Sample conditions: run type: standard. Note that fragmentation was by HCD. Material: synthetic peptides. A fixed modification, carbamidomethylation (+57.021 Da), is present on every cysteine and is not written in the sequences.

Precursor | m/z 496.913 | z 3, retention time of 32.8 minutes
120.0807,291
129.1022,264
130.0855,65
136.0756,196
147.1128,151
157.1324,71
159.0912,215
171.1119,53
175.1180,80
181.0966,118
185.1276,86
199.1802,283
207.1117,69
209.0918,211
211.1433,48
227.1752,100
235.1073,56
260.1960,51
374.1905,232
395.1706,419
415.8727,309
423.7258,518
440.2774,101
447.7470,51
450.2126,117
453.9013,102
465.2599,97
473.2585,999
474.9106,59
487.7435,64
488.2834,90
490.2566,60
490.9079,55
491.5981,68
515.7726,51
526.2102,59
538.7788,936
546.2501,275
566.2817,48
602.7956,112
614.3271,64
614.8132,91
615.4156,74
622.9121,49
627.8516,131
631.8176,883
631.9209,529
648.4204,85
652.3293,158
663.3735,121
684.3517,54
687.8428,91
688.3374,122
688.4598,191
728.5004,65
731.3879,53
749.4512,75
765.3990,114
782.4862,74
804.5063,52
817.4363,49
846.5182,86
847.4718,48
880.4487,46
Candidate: EPWMVVREETGR, 99%
Chemical formula: C64H101N19O20S
Calculated monoisotopic mass: 1487.7191 Da
Stretches of unproven order: R7-G11
Peak identities: y1 at 175.12 | y6 2+ at 374.19 | y7 2+ at 423.73 | y8 2+ at 473.26 | y9 2+ at 538.78 | y10 2+ at 631.82 | y11 3+ at 453.90 | b2-H2O at 209.09 | b3-H2O at 395.17 | b4-H2O at 526.21 | b7-H2O at 880.45 | p-H2O 3+ at 490.91 | Imm-W at 159.09